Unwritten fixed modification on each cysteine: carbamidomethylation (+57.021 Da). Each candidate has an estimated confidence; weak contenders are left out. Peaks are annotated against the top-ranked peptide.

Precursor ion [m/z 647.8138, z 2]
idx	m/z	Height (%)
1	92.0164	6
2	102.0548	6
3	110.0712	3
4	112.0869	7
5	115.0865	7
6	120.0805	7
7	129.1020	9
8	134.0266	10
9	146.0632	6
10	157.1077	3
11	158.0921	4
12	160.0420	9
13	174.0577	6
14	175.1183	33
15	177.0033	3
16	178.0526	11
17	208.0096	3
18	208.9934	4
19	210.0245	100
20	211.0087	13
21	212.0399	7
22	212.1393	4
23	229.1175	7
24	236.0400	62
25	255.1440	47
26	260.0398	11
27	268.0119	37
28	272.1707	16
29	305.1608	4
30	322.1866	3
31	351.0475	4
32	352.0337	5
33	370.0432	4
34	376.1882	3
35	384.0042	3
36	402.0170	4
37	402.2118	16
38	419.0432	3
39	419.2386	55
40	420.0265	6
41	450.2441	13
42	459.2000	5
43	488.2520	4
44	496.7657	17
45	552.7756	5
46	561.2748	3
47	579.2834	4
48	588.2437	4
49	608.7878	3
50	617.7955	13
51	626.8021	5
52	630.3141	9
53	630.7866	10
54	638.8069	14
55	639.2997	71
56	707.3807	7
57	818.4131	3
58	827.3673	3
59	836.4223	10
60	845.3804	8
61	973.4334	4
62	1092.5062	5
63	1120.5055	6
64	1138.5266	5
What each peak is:
102.0548 imm E
112.0869 imm R-NH3
120.0805 imm F
146.0632 a1
157.1077 y1-H2O
158.0921 y1-NH3
174.0577 b1
175.1183 y1
305.1608 y2-NH3
322.1866 y2
450.2441 y3
459.2000 b3
488.2520 y7-NH3^2+
496.7657 y7^2+
552.7756 y8-NH3^2+
561.2748 y4-H2O
579.2834 y4
588.2437 b4
638.8069 precursor-H2O^2+
639.2997 precursor-NH3^2+
707.3807 y5
818.4131 y6-H2O
827.3673 b6-H2O
836.4223 y6
845.3804 b6
973.4334 b7
1092.5062 a8
1120.5055 b8
Candidates:
#1 [Acetyl]-MEREKEQFR (prob. 99%)
Chemical formula: C54H87N17O18S | Monoisotopic mass: 1293.6136 Da | Error: -0.4 ppm | Backbone bonds with an ion: 8 of 8 | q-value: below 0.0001 | Measured neutral mass: 1293.613 Da

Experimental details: Organisms in this study: Homo sapiens and Mus musculus. Enzyme used for proteolysis: trypsin. Measured on Q Exactive.